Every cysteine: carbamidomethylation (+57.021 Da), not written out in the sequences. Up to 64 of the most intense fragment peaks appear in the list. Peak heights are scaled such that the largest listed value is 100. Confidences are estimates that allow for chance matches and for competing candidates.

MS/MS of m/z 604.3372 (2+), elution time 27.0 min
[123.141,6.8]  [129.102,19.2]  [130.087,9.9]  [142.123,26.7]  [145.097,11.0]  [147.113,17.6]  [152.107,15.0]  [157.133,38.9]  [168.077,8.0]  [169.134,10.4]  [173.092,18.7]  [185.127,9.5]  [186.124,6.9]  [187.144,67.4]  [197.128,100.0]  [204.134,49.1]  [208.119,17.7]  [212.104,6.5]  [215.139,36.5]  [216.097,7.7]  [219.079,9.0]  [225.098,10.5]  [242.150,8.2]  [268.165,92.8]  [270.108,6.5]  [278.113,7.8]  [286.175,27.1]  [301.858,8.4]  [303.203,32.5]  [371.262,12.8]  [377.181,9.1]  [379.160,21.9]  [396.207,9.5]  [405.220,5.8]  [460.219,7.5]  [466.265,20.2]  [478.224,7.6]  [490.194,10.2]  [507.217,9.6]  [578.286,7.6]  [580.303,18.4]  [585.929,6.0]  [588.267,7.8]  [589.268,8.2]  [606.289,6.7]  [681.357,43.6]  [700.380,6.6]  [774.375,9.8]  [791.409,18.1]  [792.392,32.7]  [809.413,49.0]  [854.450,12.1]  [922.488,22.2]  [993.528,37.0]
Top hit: LTAIQTNYVGK (firm)
Mods: none | Bond coverage: 9 of 10 | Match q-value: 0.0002 | Stretches of unproven order: L1-T2
Fragment matches:
[123.141,6.8](?)  [129.102,19.2](y1-H2O)  [130.087,9.9](y1-NH3)  [142.123,26.7](?)  [145.097,11.0](int TA-CO)  [147.113,17.6](y1)  [152.107,15.0](?)  [157.133,38.9](int AI-CO)  [168.077,8.0](?)  [169.134,10.4](?)  [173.092,18.7](int TA)  [185.127,9.5](int AI)  [186.124,6.9](y2-H2O)  [187.144,67.4](a2)  [197.128,100.0](b2-H2O)  [204.134,49.1](y2)  [208.119,17.7](?)  [212.104,6.5](?)  [215.139,36.5](b2)  [216.097,7.7](int TN)  [219.079,9.0](?)  [225.098,10.5](?)  [242.150,8.2](int IQ)  [268.165,92.8](b3-H2O)  [270.108,6.5](?)  [278.113,7.8](int NY)  [286.175,27.1](b3)  [301.858,8.4](?)  [303.203,32.5](y3)  [371.262,12.8](?)  [377.181,9.1](int NYV)  [379.160,21.9](int TNY)  [396.207,9.5](y7-H2O(2+))  [405.220,5.8](?)  [460.219,7.5](?)  [466.265,20.2](y4)  [478.224,7.6](?)  [490.194,10.2](?)  [507.217,9.6](int QTNY)  [578.286,7.6](?)  [580.303,18.4](y5)  [585.929,6.0](?)  [588.267,7.8](?)  [589.268,8.2](?)  [606.289,6.7](?)  [681.357,43.6](y6)  [700.380,6.6](?)  [774.375,9.8](?)  [791.409,18.1](y7-H2O)  [792.392,32.7](y7-NH3)  [809.413,49.0](y7)  [854.450,12.1](?)  [922.488,22.2](y8)  [993.528,37.0](y9)

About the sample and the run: Proteins were digested with trypsin. Fragmentation was carried out by HCD, with Q Exactive as the instrument.